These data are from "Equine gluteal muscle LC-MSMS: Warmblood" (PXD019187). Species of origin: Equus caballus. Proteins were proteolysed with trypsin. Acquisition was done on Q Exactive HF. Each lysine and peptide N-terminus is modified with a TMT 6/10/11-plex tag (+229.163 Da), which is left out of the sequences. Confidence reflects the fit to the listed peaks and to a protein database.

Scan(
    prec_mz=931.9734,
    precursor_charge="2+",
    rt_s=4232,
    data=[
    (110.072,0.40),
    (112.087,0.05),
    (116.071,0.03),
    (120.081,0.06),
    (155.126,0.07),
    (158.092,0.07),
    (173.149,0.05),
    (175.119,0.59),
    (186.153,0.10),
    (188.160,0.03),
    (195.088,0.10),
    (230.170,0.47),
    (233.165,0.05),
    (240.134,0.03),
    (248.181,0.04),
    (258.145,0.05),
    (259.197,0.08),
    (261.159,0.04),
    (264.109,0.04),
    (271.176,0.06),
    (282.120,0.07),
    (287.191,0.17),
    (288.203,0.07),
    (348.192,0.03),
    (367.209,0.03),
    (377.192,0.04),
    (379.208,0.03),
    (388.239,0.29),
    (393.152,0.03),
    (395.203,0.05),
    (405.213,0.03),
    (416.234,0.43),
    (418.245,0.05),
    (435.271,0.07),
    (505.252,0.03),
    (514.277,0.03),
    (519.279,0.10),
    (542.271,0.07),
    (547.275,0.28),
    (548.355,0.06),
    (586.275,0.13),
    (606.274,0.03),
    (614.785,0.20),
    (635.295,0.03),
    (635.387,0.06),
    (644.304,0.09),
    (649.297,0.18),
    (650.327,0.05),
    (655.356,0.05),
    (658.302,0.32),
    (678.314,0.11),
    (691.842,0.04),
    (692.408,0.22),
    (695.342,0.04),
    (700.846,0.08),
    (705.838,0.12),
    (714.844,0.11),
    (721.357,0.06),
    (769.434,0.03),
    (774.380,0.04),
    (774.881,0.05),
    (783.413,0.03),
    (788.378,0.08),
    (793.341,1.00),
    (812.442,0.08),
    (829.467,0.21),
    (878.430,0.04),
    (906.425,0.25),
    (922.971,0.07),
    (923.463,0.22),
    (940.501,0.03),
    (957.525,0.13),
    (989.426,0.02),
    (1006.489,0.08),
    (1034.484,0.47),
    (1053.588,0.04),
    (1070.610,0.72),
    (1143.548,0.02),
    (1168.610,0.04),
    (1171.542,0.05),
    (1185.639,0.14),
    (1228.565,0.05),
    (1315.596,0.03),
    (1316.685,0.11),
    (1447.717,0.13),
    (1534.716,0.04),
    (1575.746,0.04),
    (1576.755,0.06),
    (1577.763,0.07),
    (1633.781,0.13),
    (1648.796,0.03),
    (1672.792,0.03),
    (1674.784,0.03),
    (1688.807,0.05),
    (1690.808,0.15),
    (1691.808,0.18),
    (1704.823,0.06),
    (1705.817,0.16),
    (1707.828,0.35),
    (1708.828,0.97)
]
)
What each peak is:
175.119: y1 +R
288.203: y2 +L
435.271: y3 +F
548.355: y4 +L
635.387: y5 +S
692.408: y6 +G
829.467: y7 +H
957.525: y8 +Q
1070.610: y9 +L
1185.639: y10 +D
1316.685: y11 +M
1447.717: y12 +M
1576.755: y13 +E
287.191: b1 +G
416.234: b2 +E
547.275: b3 +M
678.314: b4 +M
793.341: b5 +D
906.425: b6 +L
1034.484: b7 +Q
1171.542: b8 +H
586.275: b8^2
1228.565: b9 +G
614.785: b9^2
1315.596: b10 +S
658.302: b10^2
714.844: b11^2 +L
1575.746: b12 +F
788.378: b12^2
158.092: y1-17
271.176: y2-17
418.245: y3-17
812.442: y7-17
940.501: y8-17
1053.588: y9-17
1168.610: y10-17
650.327: y11-17^2
606.274: b9-17^2
649.297: b10-18^2
705.838: b11-18^2
259.197: a1
388.239: a2
519.279: a3
878.430: a6
1006.489: a7
1143.548: a8
922.971: prec-18^2
923.463: prec-17^2
195.088: int HG
233.165: int LF-28
240.134: int GSL-18
258.145: int GSL
261.159: int LF
264.109: int HGS-18
282.120: int HGS
348.192: int SLF
379.208: int LQH
395.203: int HGSL
405.213: int GSLF
110.072: H immonium
112.087: R-17 immonium
120.081: F immonium
230.170: cleaved tag
1577.763: y13 13C
Possible peptides:
* GEMMDLQHGSLFLR (prob. 99%)
Modified residues: only the fixed ones; Explained intensity: 74%; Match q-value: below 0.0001; Neutral mass: 1861.932 Da